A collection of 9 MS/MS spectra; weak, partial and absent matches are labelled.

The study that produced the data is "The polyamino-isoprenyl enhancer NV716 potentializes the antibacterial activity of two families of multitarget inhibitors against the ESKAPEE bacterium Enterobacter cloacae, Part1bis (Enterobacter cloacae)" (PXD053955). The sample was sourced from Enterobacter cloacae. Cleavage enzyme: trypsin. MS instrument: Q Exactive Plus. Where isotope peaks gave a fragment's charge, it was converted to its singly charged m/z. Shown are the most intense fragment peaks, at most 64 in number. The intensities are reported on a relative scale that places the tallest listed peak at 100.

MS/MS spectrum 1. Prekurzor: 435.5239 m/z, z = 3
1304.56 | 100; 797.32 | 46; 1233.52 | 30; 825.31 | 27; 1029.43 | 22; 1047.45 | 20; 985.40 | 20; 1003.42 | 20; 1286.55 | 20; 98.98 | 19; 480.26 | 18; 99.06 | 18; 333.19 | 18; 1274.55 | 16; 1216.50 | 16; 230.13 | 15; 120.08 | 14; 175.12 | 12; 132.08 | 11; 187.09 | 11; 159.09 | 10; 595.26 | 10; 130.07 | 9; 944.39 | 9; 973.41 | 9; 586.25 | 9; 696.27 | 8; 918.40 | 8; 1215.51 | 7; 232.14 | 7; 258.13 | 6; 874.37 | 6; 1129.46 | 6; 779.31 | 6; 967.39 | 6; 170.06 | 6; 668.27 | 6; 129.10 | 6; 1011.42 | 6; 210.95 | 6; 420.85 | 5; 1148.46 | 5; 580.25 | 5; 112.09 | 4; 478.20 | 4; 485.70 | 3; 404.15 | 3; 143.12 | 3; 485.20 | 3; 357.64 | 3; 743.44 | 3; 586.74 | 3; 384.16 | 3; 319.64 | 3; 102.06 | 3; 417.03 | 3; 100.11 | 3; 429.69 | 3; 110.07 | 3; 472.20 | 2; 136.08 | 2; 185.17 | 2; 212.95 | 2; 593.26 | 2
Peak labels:
m/z 175.12: y1
m/z 232.14: y2
m/z 333.19: y3
m/z 480.26: y4
m/z 1047.45: y9
m/z 1233.52: y10
m/z 258.13: b2
m/z 696.27: b6
m/z 825.31: b7
m/z 1029.43: y9-H2O
m/z 1215.51: y10-H2O
m/z 1216.50: y10-NH3
m/z 230.13: a2
m/z 668.27: a6
m/z 797.32: a7
m/z 1304.56: precursor
m/z 102.06: E immonium
m/z 112.09: R-NH3 immonium
m/z 120.08: F immonium
m/z 159.09: W immonium
Match: AWEALSEFTGR plus a calcium ion in place of two protons (+37.947 Da), site not determined (0.90)

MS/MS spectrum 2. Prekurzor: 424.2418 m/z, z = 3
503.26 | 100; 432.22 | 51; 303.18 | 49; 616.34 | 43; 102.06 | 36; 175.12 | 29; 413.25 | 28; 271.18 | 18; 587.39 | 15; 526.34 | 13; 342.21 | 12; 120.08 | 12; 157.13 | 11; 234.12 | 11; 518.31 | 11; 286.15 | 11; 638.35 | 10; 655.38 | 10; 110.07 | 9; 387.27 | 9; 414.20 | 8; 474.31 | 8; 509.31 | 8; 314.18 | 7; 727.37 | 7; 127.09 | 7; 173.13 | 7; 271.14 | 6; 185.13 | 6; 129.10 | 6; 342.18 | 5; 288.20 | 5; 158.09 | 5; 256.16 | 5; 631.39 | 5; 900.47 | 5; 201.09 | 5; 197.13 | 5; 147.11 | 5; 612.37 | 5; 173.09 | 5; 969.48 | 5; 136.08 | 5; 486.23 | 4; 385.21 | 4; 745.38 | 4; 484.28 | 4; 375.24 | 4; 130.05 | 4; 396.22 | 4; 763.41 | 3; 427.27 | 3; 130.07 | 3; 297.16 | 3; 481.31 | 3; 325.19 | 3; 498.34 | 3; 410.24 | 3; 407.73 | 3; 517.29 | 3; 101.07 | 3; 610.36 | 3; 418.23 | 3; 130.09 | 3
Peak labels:
m/z 175.12: y1
m/z 303.18: y2
m/z 432.22: y3
m/z 503.26: y4
m/z 616.34: y5
m/z 745.38: y6
m/z 271.18: b2
m/z 342.21: b3
m/z 413.25: b4
m/z 526.34: b5
m/z 655.38: b6
m/z 158.09: y1-NH3
m/z 286.15: y2-NH3
m/z 486.23: y4-NH3
m/z 727.37: y6-H2O
m/z 127.09: b2-H2O++
m/z 325.19: b3-NH3
m/z 396.22: b4-NH3
m/z 509.31: b5-NH3
m/z 638.35: b6-NH3
m/z 498.34: a5
m/z 157.13: internal AL-CO
m/z 173.09: internal AE-CO
m/z 185.13: internal AL
m/z 201.09: internal AE
m/z 256.16: internal AAL
m/z 385.21: internal AALE
m/z 101.07: Q immonium
m/z 102.06: E immonium
Match: [Carbamyl]-VKAALELAEQR (0.45) or VK[Carbamyl]AALELAEQR (0.45)
These differ only in where the modification sits.

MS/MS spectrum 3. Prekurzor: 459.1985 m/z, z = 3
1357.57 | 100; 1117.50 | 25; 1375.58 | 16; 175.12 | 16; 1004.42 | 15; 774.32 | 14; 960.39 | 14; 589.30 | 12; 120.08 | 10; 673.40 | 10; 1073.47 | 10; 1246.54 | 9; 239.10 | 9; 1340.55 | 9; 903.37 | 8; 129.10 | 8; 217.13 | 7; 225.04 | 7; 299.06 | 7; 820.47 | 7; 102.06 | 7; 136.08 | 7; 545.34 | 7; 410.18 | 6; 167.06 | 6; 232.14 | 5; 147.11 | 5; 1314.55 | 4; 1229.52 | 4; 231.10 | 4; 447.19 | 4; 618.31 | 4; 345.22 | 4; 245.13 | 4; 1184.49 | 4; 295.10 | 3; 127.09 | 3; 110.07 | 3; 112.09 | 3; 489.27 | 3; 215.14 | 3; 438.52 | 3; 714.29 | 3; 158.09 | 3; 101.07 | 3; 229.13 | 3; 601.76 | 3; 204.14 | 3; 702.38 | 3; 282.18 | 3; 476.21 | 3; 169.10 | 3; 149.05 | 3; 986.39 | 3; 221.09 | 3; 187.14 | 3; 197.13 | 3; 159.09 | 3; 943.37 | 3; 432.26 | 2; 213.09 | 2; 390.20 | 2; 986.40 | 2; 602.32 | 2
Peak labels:
m/z 175.12: y1
m/z 232.14: y2
m/z 345.22: y3
m/z 903.37: y8
m/z 1004.42: y9
m/z 1117.50: y10
m/z 1246.54: y11
m/z 158.09: y1-NH3
m/z 986.40: y9-H2O
m/z 1229.52: y11-NH3
m/z 102.06: a1
m/z 231.10: a2
m/z 1375.58: precursor
m/z 112.09: R-NH3 immonium
m/z 136.08: Y immonium
Match: EELTEGGYNIGR with a calcium ion in place of two protons (+37.947 Da); the site is not settled (0.90)

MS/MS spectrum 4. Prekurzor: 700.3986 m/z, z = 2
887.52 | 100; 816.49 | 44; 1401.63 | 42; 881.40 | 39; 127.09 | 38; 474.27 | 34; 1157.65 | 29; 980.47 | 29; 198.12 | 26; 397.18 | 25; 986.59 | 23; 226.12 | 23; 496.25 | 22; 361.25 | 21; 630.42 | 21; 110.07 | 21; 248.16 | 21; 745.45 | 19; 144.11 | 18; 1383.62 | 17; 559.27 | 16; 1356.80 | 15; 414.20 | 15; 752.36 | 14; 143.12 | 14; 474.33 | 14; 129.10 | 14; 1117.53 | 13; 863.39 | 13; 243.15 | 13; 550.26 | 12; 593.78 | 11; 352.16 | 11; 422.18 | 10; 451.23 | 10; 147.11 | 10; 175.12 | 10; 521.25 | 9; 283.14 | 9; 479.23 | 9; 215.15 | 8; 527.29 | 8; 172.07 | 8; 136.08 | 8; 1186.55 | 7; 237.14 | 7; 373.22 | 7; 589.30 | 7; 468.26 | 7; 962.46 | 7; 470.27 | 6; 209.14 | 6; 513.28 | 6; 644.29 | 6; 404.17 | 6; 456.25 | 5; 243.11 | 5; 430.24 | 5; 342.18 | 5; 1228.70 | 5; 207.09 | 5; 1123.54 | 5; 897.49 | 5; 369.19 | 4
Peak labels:
m/z 147.11: y1
m/z 248.16: y2
m/z 361.25: y3
m/z 474.33: y4
m/z 630.42: y6
m/z 745.45: y7
m/z 816.49: y8
m/z 887.52: y9
m/z 986.59: y10
m/z 1157.65: y12
m/z 1228.70: y13
m/z 243.15: b2
m/z 513.28: b5
m/z 129.10: y1-H2O
m/z 226.12: b2-NH3
m/z 283.14: b3-NH3
m/z 397.18: b4-NH3
m/z 496.25: b5-NH3
m/z 144.11: a1
m/z 215.15: a2
m/z 172.07: internal GN
m/z 243.11: internal AGN
m/z 342.18: internal AGNV
Match: K[Carbamyl]AGNVAADGVIITK (0.90)

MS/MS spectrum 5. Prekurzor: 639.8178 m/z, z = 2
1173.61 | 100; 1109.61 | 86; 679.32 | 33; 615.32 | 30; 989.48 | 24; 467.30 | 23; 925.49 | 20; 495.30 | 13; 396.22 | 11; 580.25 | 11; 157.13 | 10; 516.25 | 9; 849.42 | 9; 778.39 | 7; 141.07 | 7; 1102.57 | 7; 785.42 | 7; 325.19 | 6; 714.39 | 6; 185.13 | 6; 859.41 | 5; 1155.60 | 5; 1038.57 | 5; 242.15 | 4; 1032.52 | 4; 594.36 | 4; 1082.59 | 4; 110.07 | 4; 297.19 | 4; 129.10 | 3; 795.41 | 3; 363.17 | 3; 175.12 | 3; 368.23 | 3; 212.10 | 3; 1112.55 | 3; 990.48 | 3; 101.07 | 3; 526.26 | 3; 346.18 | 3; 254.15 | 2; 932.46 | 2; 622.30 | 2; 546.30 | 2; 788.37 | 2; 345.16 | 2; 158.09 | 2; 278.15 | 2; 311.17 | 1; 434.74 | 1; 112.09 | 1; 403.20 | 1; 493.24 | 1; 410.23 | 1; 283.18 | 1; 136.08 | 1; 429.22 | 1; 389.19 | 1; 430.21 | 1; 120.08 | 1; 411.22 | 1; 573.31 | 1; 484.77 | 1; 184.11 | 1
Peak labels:
m/z 175.12: y1
m/z 346.18: y4
m/z 580.25: y6
m/z 679.32: y7
m/z 778.39: y8
m/z 849.42: y9
m/z 185.13: b2
m/z 242.15: b3
m/z 430.21: b4
m/z 990.48: b10
m/z 158.09: y1-NH3
m/z 429.22: y5-CH4SO
m/z 516.25: y6-CH4SO
m/z 615.32: y7-CH4SO
m/z 714.39: y8-CH4SO
m/z 785.42: y9-CH4SO
m/z 157.13: a2
m/z 112.09: R-NH3 immonium
Match: ALGM[Carbamidomethyl]AVVSM[Oxidation]GGGR (0.30) or [Carbamidomethyl]-ALGMAVVSM[Oxidation]GGGR (0.05)
These differ only in where the modification sits.

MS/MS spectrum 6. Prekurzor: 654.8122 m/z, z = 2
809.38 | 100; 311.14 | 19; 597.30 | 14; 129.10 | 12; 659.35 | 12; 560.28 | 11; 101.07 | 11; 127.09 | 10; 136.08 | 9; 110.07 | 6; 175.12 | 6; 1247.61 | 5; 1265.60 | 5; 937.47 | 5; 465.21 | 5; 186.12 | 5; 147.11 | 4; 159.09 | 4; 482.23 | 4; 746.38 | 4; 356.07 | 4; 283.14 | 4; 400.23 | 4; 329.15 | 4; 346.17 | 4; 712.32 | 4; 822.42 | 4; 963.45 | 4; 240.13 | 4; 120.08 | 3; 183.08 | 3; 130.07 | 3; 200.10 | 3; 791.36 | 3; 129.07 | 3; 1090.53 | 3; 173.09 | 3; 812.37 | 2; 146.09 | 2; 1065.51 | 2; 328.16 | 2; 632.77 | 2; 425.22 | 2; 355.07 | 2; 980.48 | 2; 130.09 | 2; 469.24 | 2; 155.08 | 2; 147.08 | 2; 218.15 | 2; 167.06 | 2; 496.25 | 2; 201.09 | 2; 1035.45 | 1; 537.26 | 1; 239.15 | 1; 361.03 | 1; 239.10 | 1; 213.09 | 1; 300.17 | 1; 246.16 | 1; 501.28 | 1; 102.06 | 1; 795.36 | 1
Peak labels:
m/z 175.12: y1
m/z 425.22: y3
m/z 496.25: y4
m/z 809.38: y7
m/z 980.48: y8
m/z 201.09: b2
m/z 329.15: b3
m/z 597.30: b5
m/z 712.32: b6
m/z 791.36: y7-H2O
m/z 963.45: y8-NH3
m/z 1090.53: y9-H2O
m/z 183.08: b2-H2O
m/z 311.14: b3-H2O
m/z 482.23: b4-H2O
m/z 795.36: b7-H2O
m/z 102.06: a1
m/z 173.09: a2
m/z 200.10: internal AQ
m/z 213.09: internal PD
m/z 300.17: internal QK[Carbamyl]
m/z 101.07: Q immonium
m/z 136.08: Y immonium
Match: EAQK[Carbamyl]PDTASYR (0.90)

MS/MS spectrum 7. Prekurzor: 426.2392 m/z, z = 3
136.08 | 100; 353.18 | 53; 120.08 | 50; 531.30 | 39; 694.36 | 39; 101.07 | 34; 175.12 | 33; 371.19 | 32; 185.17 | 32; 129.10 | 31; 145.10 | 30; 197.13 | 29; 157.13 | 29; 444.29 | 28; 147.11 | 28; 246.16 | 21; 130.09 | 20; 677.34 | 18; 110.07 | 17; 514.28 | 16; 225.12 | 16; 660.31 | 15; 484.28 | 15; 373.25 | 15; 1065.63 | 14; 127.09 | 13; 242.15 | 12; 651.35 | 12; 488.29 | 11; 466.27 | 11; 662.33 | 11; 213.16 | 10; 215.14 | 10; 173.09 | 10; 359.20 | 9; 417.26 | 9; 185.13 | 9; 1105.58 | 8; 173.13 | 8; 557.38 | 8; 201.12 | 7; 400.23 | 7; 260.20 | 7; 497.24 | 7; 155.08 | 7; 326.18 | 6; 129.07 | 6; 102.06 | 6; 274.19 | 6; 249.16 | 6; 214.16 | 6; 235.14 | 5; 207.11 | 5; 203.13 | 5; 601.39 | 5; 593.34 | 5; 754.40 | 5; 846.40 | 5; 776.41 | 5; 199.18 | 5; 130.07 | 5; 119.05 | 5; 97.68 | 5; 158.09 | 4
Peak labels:
m/z 175.12: y1
m/z 246.16: y2
m/z 417.26: y3
m/z 531.30: y4
m/z 694.36: y5
m/z 371.19: b3
m/z 484.28: b4
m/z 158.09: y1-NH3
m/z 400.23: y3-NH3
m/z 514.28: y4-NH3
m/z 677.34: y5-NH3
m/z 776.41: y6-NH3
m/z 225.12: b2-H2O
m/z 353.18: b3-H2O
m/z 466.27: b4-H2O
m/z 102.06: a1
m/z 215.14: a2
m/z 185.17: internal LV-CO
m/z 213.16: internal LV
m/z 214.16: internal LQ-CO
m/z 242.15: internal LQ
m/z 101.07: Q immonium
m/z 136.08: Y immonium
Match: ELQLVYNK[Carbamyl]AR (0.90)

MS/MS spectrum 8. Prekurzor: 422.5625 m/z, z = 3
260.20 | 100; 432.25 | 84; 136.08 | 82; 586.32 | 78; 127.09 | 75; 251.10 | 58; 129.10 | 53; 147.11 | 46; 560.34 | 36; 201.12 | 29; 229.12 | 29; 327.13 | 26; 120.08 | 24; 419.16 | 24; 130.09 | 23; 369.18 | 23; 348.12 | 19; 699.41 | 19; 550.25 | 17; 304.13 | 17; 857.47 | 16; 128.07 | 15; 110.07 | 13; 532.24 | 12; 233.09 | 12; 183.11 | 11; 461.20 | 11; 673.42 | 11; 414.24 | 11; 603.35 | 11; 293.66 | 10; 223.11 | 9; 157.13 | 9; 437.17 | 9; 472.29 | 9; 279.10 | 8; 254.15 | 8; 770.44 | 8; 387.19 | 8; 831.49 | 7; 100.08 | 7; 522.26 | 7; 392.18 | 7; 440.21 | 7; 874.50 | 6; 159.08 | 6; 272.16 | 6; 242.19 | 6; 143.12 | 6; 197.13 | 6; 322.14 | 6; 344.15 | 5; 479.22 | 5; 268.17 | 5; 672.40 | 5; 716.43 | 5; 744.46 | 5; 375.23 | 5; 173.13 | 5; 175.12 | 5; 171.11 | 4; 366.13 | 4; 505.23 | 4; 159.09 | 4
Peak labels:
m/z 147.11: y1
m/z 260.20: y2
m/z 375.23: y3
m/z 432.25: y4
m/z 603.35: y5
m/z 716.43: y6
m/z 874.50: y8
m/z 229.12: b2
m/z 392.18: b3
m/z 479.22: b4
m/z 550.25: b5
m/z 129.10: y1-H2O
m/z 130.09: y1-NH3
m/z 242.19: y2-H2O
m/z 414.24: y4-H2O
m/z 586.32: y5-NH3
m/z 293.66: y5-NH3++
m/z 699.41: y6-NH3
m/z 770.44: y7-NH3
m/z 857.47: y8-NH3
m/z 461.20: b4-H2O
m/z 532.24: b5-H2O
m/z 201.12: a2
m/z 522.26: a5
m/z 159.08: internal SA
m/z 223.11: internal YS-CO
m/z 233.09: internal YS-H2O
m/z 251.10: internal YS
m/z 254.15: internal SAL-H2O
m/z 272.16: internal SAL
m/z 279.10: internal DY
m/z 304.13: internal YSA-H2O
m/z 322.14: internal YSA
m/z 344.15: internal K[Carbamyl]GD
m/z 348.12: internal DYS-H2O
m/z 366.13: internal DYS
m/z 437.17: internal DYSA
m/z 136.08: Y immonium
Match: LDYSALK[Carbamyl]GDLK (0.90)

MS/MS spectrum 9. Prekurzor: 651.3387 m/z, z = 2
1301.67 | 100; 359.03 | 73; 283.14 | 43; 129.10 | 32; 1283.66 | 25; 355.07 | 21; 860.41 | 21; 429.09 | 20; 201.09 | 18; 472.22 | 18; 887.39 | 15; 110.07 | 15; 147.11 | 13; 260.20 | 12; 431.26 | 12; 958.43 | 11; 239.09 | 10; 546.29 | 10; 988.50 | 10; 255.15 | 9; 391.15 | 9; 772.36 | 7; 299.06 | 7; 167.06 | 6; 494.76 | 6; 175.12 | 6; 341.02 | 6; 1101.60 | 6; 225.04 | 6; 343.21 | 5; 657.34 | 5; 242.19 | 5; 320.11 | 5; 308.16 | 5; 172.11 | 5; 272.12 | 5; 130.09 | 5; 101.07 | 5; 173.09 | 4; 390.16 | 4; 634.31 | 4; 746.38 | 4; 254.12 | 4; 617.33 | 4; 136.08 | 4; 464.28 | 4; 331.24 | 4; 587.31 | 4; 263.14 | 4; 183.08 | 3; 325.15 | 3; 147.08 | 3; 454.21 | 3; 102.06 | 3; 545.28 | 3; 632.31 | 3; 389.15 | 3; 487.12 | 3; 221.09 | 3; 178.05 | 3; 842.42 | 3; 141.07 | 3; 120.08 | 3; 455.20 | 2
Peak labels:
m/z 147.11: y1
m/z 260.20: y2
m/z 431.26: y4
m/z 546.29: y5
m/z 617.33: y6
m/z 746.38: y7
m/z 860.41: y8
m/z 988.50: y9
m/z 494.76: y9++
m/z 1101.60: y10
m/z 201.09: b2
m/z 129.10: y1-H2O
m/z 130.09: y1-NH3
m/z 242.19: y2-H2O
m/z 183.08: b2-H2O
m/z 102.06: a1
m/z 173.09: a2
m/z 1301.67: precursor
Match: EAIKNEAN[Deamidated]NGLK (0.85) or EAIKNEANN[Deamidated]GLK (0.10)
These differ only in where the modification sits.